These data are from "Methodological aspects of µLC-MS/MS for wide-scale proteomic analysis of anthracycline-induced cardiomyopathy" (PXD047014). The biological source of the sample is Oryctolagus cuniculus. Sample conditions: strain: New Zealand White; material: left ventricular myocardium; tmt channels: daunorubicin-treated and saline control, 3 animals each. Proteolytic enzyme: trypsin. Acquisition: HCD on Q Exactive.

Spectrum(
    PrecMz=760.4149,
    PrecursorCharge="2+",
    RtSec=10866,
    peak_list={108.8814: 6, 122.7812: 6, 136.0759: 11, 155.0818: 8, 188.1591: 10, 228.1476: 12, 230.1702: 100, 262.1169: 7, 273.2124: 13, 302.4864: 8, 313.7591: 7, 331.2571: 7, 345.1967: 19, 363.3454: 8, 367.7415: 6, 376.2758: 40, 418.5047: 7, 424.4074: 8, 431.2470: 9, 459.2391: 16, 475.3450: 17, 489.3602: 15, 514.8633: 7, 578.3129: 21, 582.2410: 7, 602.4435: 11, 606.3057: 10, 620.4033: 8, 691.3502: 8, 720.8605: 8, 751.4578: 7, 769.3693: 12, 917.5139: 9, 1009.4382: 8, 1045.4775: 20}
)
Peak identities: 230.1702 tag ion; 376.2758 y1; 578.3129 a3; 1045.4775 b6; 345.1967 b1; 475.3450 y2; 459.2391 b2; 769.3693 b4; 136.0759 Y immonium; 606.3057 b3; 431.2470 a2; 751.4578 y4
Possible peptides: {"[TMT6plex]-DNFYFEVK[TMT6plex]": "confident, 99%"}
Mods: a TMT 6/10/11-plex tag on the N-terminus and a TMT 6/10/11-plex tag on K8; Elemental formula: C67[13C]8H108N12[15N]2O19; Monoisotopic mass: 1518.8124 Da; Backbone bonds with an ion: 6 of 7; Protein's organism: Oryctolagus cuniculus; Precursor neutral mass: 1518.815 Da